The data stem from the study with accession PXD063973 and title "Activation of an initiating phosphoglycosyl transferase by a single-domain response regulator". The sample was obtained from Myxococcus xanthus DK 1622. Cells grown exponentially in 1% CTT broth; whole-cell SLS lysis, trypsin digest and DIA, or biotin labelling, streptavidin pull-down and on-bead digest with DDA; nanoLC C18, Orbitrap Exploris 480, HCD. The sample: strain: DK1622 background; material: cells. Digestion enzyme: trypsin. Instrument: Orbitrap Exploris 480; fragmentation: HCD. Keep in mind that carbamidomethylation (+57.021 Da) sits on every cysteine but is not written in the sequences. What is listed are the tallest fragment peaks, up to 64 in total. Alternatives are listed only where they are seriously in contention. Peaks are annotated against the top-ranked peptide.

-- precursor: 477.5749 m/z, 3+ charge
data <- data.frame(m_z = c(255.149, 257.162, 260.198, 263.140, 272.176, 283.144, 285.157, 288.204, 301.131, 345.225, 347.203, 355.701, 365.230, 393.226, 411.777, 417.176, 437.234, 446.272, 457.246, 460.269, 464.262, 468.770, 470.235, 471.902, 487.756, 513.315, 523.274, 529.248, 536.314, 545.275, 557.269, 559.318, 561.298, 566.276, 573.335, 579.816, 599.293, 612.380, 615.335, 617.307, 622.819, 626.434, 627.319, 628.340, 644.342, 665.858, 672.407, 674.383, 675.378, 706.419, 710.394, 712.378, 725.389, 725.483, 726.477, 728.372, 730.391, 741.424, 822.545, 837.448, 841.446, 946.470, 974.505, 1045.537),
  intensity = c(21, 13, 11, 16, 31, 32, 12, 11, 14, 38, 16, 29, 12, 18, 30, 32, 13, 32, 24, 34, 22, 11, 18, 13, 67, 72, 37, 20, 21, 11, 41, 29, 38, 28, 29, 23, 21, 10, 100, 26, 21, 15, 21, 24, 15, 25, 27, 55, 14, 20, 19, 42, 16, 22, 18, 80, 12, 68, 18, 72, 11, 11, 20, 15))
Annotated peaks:
ion	m/z
y4	470.235
prec-NH3+++	471.902
y9-H2O++	529.248
y5-H2O	599.293
y5	617.307
y6-H2O	712.378
y6	730.391
y8	946.470
Candidate sequences:
1. ELIESELFGHEK - 90%
Formula: C64H99N15O22; Monoisotopic mass: 1429.7089 Da; Neutral mass: 1429.703 Da; Order taken from the database: E1-E4, S5-E6, G9-K12